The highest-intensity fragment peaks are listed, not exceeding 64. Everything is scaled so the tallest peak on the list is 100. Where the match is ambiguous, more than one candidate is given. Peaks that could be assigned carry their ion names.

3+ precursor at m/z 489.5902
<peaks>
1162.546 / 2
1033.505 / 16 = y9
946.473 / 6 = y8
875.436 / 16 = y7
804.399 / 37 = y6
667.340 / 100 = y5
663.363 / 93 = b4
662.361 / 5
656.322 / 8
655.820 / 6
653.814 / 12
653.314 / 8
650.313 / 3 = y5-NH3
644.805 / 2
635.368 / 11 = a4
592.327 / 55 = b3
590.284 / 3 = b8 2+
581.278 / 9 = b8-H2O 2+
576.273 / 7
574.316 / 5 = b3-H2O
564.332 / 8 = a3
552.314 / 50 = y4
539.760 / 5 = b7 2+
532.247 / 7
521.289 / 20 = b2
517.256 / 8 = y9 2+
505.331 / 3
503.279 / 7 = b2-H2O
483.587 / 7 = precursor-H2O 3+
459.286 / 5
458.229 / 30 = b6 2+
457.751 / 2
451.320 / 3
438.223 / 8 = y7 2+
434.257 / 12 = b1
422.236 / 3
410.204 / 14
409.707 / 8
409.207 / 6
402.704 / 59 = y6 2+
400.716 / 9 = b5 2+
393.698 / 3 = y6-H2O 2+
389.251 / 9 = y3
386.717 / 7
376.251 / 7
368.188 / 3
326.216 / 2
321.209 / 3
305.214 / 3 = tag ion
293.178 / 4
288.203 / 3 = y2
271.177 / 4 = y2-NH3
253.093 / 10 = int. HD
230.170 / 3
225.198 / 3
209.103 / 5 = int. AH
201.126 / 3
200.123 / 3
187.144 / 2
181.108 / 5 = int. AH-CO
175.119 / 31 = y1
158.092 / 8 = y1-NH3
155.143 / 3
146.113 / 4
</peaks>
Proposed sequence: (+304.21)-ESAAHDYTLR (99%)
Elemental formula: C57[13C]7H100N16[15N]2O21; Monoisotopic mass: 1465.7486 Da; Matched intensity: 82%; Backbone bonds with an ion: 9 of 9; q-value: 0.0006; Source protein: Tyrosine-protein phosphatase non-receptor type 11 (Ptpn11, P35235); Species: Mus musculus

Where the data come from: Species of origin: Mus musculus. Recorded for this sample: extract: streptavidin-enriched biotinylated proteins; fraction: fraction 3. The proteins underwent trypsin digestion. How were the ions fragmented? By HCD.